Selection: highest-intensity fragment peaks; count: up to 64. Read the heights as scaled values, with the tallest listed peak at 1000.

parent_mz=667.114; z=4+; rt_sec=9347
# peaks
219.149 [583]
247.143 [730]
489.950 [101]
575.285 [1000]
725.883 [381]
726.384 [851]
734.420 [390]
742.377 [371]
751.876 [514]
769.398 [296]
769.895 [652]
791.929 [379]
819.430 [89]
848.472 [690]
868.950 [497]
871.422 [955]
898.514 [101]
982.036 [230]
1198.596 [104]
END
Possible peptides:
#1 RQAIGSEEVIDVRPADLLKPEMAK | highly likely
Molecular formula: C115H197N33O37S
Monoisotopic mass: 2664.4269 Da
Share of listed intensity explained: 53%
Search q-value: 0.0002
Protein's organism: Pseudomonas putida
Observed mass: 2664.427 Da
Stretches of unproven order: R1-E7, V12-D16, P20-K24
Peak annotations:
m/z 575.285: y5
m/z 871.422: b8
m/z 848.472: y15^2
m/z 868.950: b16^2
m/z 734.420: y13^2
m/z 791.929: y14^2
m/z 742.377: b7
m/z 982.036: b18^2
m/z 1198.596: b11
m/z 489.950: y13^3

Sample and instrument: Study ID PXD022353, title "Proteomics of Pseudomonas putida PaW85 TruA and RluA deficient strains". This sample is of Pseudomonas putida KT2440 origin. Recorded for this sample: strain: PaW85 (KT2440 isogenic); material: whole cells; genotype: wild type; medium: M9 glucose + casamino acids; time: mid-log phase. For digestion, trypsin was used. Data acquired on LTQ Orbitrap XL.